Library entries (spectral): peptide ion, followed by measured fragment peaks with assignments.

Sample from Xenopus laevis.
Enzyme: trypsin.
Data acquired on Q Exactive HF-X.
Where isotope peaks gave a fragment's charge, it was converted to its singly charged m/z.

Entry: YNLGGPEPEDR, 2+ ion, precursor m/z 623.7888
1094.47 ... 62
1083.51 ... 58 "y10"
1066.48 ... 12 "y10-NH3"
979.45 ... 14
969.46 ... 447 "y9"
856.38 ... 999 "y8"
842.51 ... 16
839.35 ... 13 "y8-NH3"
838.37 ... 11 "y8-H2O"
799.36 ... 397 "y7"
742.34 ... 390 "y6"
645.28 ... 27 "y5"
627.27 ... 18 "y5-H2O"
615.28 ... 13 "prec-NH3++"
516.24 ... 451 "y4"
499.21 ... 43 "y4-NH3"
488.21 ... 11 "b5-NH3"
472.29 ... 12
460.22 ... 35
456.21 ... 18
443.19 ... 12
431.19 ... 19 "b4-NH3"
406.21 ... 25
403.20 ... 30
400.18 ... 33 "y7++"
392.16 ... 13
391.20 ... 30 "b3"
388.20 ... 12
374.17 ... 23 "b3-NH3"
363.20 ... 12 "a3"
358.18 ... 45
346.18 ... 40
342.18 ... 11 "int(NLGG)"
341.15 ... 12 "int(GGPE)"
313.15 ... 15
301.63 ... 12
290.15 ... 83 "y2"
285.16 ... 22 "int(NLG)"
284.12 ... 26 "int(GPE)"
278.11 ... 763 "b2"
261.09 ... 156 "b2-NH3"
250.12 ... 99 "a2"
233.09 ... 149
228.13 ... 57 "int(NL)"
227.10 ... 50 "int(PE)"
205.10 ... 11
204.13 ... 13
200.14 ... 77 "int(NL-CO)"
199.11 ... 18 "int(PE-CO)"
191.08 ... 17
183.11 ... 12
181.10 ... 18
175.12 ... 167 "y1"
175.09 ... 42
171.11 ... 21 "int(LG)"
155.08 ... 21 "int(GP)"
147.11 ... 18
147.04 ... 19
143.12 ... 15 "int(LG-CO)"
136.08 ... 711 "Imm-Y"
129.10 ... 30
120.08 ... 14
119.05 ... 11
110.07 ... 20
Match confidence: almost certain

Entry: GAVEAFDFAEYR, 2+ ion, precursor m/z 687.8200
1270.02 ... 42
1147.50 ... 386 "y9"
1018.46 ... 522 "y8"
947.42 ... 415 "y7"
857.28 ... 48
800.35 ... 259 "y6"
685.33 ... 314 "y5"
648.62 ... 37
617.33 ... 864
613.51 ... 37
607.35 ... 77
605.35 ... 97
559.25 ... 82
549.27 ... 40
538.26 ... 85 "y4"
531.26 ... 43
505.85 ... 40
478.24 ... 42
418.76 ... 40
367.07 ... 38
357.18 ... 60 "b4"
338.18 ... 155 "y2"
301.65 ... 173
291.64 ... 36
283.14 ... 45
250.46 ... 39
229.12 ... 159
228.13 ... 115 "b3"
214.56 ... 110
214.55 ... 122
201.12 ... 115
200.14 ... 53 "a3"
192.54 ... 41
183.11 ... 33
175.12 ... 119 "y1"
174.44 ... 41
174.16 ... 999
171.12 ... 33
155.46 ... 34
129.10 ... 652
120.08 ... 41 "Imm-F"
103.12 ... 103
102.06 ... 38 "Imm-E"
Match confidence: almost certain

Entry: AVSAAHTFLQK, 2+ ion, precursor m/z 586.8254
1173.64 ... 531
1002.54 ... 829 "y9"
959.52 ... 57
958.50 ... 56
915.50 ... 113 "y8"
898.48 ... 110 "b9"
856.43 ... 94
844.47 ... 259 "y7"
826.44 ... 62
785.39 ... 85 "b8"
773.43 ... 214 "y6"
744.44 ... 49
731.37 ... 74
728.37 ... 121
636.37 ... 196 "y5"
631.35 ... 80
615.29 ... 110
597.28 ... 69
571.30 ... 48
558.29 ... 175
555.75 ... 778
535.32 ... 114 "y4"
520.71 ... 49
475.25 ... 197
468.22 ... 58
405.11 ... 66
396.19 ... 76
388.25 ... 48 "y3"
388.22 ... 49
371.19 ... 201
367.17 ... 53 "int(SAAH)"
353.18 ... 75
343.11 ... 77
311.17 ... 91 "b4-H2O"
301.63 ... 110
301.19 ... 284
300.18 ... 60
293.08 ... 140
285.17 ... 121
275.17 ... 83 "y2"
258.14 ... 255 "b3"
244.17 ... 92
242.15 ... 220 "int(LQ)"
240.13 ... 151 "b3-H2O"
230.11 ... 53 "int(SAA)"
216.10 ... 72
213.87 ... 147
201.12 ... 89
200.10 ... 94
187.14 ... 110
175.12 ... 103
171.11 ... 328 "b2"
159.08 ... 75 "int(SA)"
147.11 ... 348 "y1"
143.12 ... 999 "a2"
136.08 ... 166
133.04 ... 167
131.08 ... 65 "int(SA-CO)"
130.09 ... 222 "y1-NH3"
129.10 ... 369 "y1-H2O"
129.07 ... 50
110.07 ... 250 "Imm-H"
102.06 ... 50
101.07 ... 193 "Imm-Q"
Match confidence: almost certain

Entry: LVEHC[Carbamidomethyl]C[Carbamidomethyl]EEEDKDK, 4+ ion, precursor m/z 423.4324
1577.62 ... 111 "y12"
1460.54 ... 282 "y11-H2O"
1349.51 ... 841 "y10"
1212.45 ... 250 "y9"
1052.42 ... 91 "y8"
960.28 ... 82
827.24 ... 97
763.35 ... 252 "y6"
745.34 ... 110 "y6-H2O"
731.28 ... 124
730.77 ... 117 "y11-H2O++"
716.21 ... 133
666.26 ... 56 "y10-H2O++"
634.31 ... 420 "y5"
617.24 ... 80
616.30 ... 116 "y5-H2O"
602.21 ... 81
599.23 ... 88
587.17 ... 118 "int(EHC[Carbamidomethyl]C[Carbamidomethyl])"
569.16 ... 123
505.26 ... 240 "y4"
481.52 ... 100
450.11 ... 58 "int(C[Carbamidomethyl]C[Carbamidomethyl]E)"
427.14 ... 55 "int(EHC[Carbamidomethyl])"
409.13 ... 178 "int(EHC[Carbamidomethyl]-H2O)"
408.14 ... 134
390.23 ... 319 "y3"
372.22 ... 62 "y3-H2O"
371.68 ... 73
366.18 ... 133 "int(VEH)"
359.16 ... 110 "int(DKD)"
329.63 ... 66
321.07 ... 77 "int(C[Carbamidomethyl]C[Carbamidomethyl])"
301.64 ... 241
298.12 ... 66
298.10 ... 88 "int(HC[Carbamidomethyl])"
267.11 ... 295 "int(EH)"
262.14 ... 319 "y2"
253.13 ... 106 "y4++"
249.10 ... 335 "int(EH-H2O)"
244.13 ... 240 "y2-H2O"
241.08 ... 130
235.14 ... 57
229.12 ... 102 "int(VE)"
226.12 ... 134
221.10 ... 167
216.96 ... 59
214.25 ... 335
213.16 ... 136 "b2"
201.12 ... 318 "int(VE-CO)"
187.11 ... 122 "y3-NH3++"
185.17 ... 805 "a2"
178.06 ... 94
175.12 ... 145
156.08 ... 56
147.11 ... 336 "y1"
136.08 ... 107
133.04 ... 152 "Imm-C(cam)"
130.09 ... 354 "y1-NH3"
130.05 ... 89
129.10 ... 999 "y1-H2O"
116.02 ... 141
110.07 ... 558 "Imm-H"
102.06 ... 949 "Imm-E"
Match confidence: almost certain

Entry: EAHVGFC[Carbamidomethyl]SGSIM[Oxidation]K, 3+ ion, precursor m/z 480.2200
861.45 ... 45
845.42 ... 60
827.41 ... 40
811.35 ... 313
810.39 ... 37
781.33 ... 34 "y7-NH3"
754.33 ... 83
748.36 ... 161
740.39 ... 38
728.39 ... 39
713.37 ... 49
698.29 ... 56
695.35 ... 29
641.31 ... 60 "b6"
640.31 ... 27
639.30 ... 47
638.32 ... 72 "y6"
635.28 ... 65
634.29 ... 57
623.29 ... 40 "b6-H2O"
618.26 ... 27
595.30 ... 41
590.33 ... 29
574.32 ... 110 "y6-CH4SO"
551.29 ... 58 "y5"
524.27 ... 30
507.22 ... 44
503.28 ... 40
494.23 ... 47 "b5"
487.29 ... 52 "y5-CH4SO"
476.22 ... 170 "b5-H2O"
451.15 ... 35
423.15 ... 34
419.20 ... 34 "b4-H2O"
390.20 ... 70
376.19 ... 29
361.21 ... 42
338.15 ... 51 "b3"
320.14 ... 43 "b3-H2O"
301.64 ... 35
298.15 ... 53
298.10 ... 27
294.15 ... 74 "y2"
262.14 ... 126
230.15 ... 37 "y2-CH4SO"
213.16 ... 69
212.07 ... 33
205.10 ... 55
185.17 ... 123
184.07 ... 32
180.10 ... 84
177.10 ... 67
175.12 ... 51
173.13 ... 28
155.12 ... 30
147.11 ... 100 "y1"
138.05 ... 27
136.08 ... 95
133.04 ... 151 "Imm-C(cam)"
130.09 ... 53 "y1-NH3"
129.10 ... 176 "y1-H2O"
120.08 ... 999 "Imm-F"
116.02 ... 53
110.07 ... 66 "Imm-H"
Match confidence: almost certain